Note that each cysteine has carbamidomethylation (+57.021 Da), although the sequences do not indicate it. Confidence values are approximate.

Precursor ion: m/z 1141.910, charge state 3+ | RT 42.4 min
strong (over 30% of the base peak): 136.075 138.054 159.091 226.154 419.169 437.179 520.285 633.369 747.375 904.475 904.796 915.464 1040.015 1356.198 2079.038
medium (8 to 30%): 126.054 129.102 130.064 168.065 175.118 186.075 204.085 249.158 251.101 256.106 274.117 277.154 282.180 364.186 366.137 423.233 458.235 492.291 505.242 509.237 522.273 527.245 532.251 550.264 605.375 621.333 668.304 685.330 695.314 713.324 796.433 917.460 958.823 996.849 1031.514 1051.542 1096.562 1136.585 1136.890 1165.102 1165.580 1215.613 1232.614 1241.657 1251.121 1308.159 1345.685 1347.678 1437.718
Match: WSYLYPLATHIPNSGSFTFTPKPAPPSYQR
Certainty: probable, 90%
Modified residues: none; Molecular formula: C163H231N39O43; Bonds covered: 12 of 29; Measured neutral mass: 3422.708 Da; Order not shown by the fragments: W1-S2, P6-L7, T9-H10, P12-F19, T20-K22, P23-A24, P25-Q29
Peak labels:
  136.075 Imm-Y
  159.091 Imm-W
  175.118 y1
  226.154 internal PK
  249.158 internal YL-CO
  251.101 internal SY
  256.106 b2-H2O
  274.117 b2
  277.154 internal YL
  282.180 internal PLA
  364.186 internal SYL
  419.169 b3-H2O
  423.233 internal LATH
  437.179 b3
  458.235 y8++
  520.285 internal PLATH
  522.273 a4
  527.245 internal SYLY
  532.251 b4-H2O
  550.264 b4
  621.333 y11++
  633.369 internal PLATHI
  685.330 a5
  695.314 b5-H2O
  713.324 b5
  747.375 y6
  915.464 y8
  1031.514 y19-NH3++
  1040.015 y19++
  1096.562 y20++
  1215.613 y22++
  1232.614 b10
  1241.657 y11
  1251.121 y23++
  1345.685 b11
  1347.678 y25-NH3++
  1356.198 y25++
  1437.718 y26++
  2079.038 y19

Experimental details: Taxon: Homo sapiens. The data were collected using HCD fragmentation.